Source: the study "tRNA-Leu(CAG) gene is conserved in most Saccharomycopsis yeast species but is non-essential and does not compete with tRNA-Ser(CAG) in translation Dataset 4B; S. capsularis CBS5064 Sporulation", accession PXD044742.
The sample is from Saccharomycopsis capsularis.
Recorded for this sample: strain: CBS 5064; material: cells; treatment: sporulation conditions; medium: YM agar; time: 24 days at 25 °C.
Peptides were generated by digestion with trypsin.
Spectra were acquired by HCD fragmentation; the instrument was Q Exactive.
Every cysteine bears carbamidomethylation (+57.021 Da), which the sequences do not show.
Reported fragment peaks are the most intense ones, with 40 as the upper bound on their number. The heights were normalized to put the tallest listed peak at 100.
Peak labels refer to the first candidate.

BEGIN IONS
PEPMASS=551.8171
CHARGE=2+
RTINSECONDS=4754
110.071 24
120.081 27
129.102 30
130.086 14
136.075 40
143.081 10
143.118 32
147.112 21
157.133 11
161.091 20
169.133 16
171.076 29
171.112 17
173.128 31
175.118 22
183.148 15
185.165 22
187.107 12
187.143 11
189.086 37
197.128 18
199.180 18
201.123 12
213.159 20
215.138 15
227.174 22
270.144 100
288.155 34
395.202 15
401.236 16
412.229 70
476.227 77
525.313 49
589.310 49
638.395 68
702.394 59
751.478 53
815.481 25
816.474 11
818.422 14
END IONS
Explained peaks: y1 at 175.118 | y4 at 476.227 | y5 at 589.310 | y6 at 702.394 | y7 at 815.481 | b2 at 189.086 | b3 at 288.155 | b4 at 401.236 | y4-CH4SO at 412.229 | y5-CH4SO at 525.313 | y6-CH4SO at 638.395 | y7-CH4SO at 751.478 | b2-H2O at 171.076 | b3-H2O at 270.144 | a2 at 161.091
Peptide call: TSVLLLPM(+15.99)GR
Confidence in the match: 0.99
PTMs: oxidation on M8
Elemental formula: C48H87N13O14S
Monoisotopic mass: 1101.6216 Da
Intensity explained: 60%
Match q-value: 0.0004
Measured neutral mass: 1101.620 Da
Residues whose order the peaks leave open: T1-S2, P7-G9